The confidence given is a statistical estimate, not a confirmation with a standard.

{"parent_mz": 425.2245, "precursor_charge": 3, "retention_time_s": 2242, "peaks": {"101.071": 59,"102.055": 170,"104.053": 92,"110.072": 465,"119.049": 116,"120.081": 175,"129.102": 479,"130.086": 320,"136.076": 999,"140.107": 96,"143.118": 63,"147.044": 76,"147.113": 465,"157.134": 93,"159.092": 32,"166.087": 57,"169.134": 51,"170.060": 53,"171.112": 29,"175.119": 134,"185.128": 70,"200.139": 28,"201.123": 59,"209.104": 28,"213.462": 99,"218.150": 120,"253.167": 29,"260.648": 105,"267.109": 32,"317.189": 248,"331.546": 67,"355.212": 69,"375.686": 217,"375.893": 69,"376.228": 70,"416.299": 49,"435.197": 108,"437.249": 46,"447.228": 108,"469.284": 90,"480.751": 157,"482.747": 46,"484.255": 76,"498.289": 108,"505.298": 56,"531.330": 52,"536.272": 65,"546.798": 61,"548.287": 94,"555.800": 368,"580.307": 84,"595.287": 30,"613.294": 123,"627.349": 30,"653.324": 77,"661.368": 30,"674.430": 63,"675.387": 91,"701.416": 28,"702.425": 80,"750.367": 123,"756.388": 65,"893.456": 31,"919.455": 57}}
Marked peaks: imm E (102.06); imm H (110.07); y1-H2O (129.10); y1-NH3 (130.09); imm Y (136.08); y1 (147.11); y2-H2O (200.14); y2-NH3 (201.12); HA internal (209.10); y2 (218.15); EH internal (267.11); y3 (355.21); b3 (435.20); y4 (484.26); y8 2+ (498.29); y9-H2O 2+ (546.80); b4 (548.29); y9 2+ (555.80); y5-H2O (595.29); y5 (613.29); b5 (661.37); b7 (919.46)
Peptide candidates:
- YDRLLEEHAK: secure
Mods: none
Precursor mass error: +4.2 ppm
Source protein: B-cell receptor-associated protein 31 (Bcap31, Q61335)
Protein positions: 222-231
Observed mass: 1272.652 Da
Cleavage: one end was not made by the enzyme

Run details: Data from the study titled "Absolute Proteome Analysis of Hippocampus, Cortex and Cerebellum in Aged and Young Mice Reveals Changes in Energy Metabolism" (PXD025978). Taxon: Mus musculus. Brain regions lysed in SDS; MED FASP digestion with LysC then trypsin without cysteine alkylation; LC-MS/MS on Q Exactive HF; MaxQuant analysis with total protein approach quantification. The sample: strain: C57BL/10J; extract: SDS lysate, MED FASP LysC and trypsin digest. The proteins were cleaved with trypsin. The instrument was Q Exactive HF, and the fragmentation method was HCD.